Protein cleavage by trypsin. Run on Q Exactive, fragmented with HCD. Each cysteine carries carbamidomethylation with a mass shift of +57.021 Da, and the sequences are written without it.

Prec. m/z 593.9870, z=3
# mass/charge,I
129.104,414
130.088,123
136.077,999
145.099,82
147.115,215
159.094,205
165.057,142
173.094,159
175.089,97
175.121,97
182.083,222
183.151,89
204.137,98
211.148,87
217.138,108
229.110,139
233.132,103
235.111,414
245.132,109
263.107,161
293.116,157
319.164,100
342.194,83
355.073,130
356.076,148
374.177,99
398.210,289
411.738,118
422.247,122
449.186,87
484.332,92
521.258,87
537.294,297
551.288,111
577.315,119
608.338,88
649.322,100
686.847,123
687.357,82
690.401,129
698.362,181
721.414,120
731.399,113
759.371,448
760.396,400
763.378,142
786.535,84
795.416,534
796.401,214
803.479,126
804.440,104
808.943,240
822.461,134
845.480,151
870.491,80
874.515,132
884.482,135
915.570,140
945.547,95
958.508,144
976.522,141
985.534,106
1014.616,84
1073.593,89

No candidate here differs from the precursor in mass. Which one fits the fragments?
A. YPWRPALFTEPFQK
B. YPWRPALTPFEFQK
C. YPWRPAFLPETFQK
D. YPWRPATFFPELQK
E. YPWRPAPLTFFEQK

B
Matched b and y fragment ions: 5 for A, 9 for B, 4 for C, 3 for D and 5 for E.

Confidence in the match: 99%
Assigned peaks: {"y1 +K": 147.115, "y3 +FQ": 422.247, "y4 +E": 551.288, "y5 +F": 698.362, "y6 +P": 795.416, "y6(2+)": 398.210, "y13(2+)": 808.943, "b7": 884.482, "b8 +T": 985.534, "y1-H2O": 129.104, "y1-NH3": 130.088, "a2": 233.132, "PFE internal": 374.177, "PWRPA internal": 608.338, "imm Y": 136.077, "imm W": 159.094}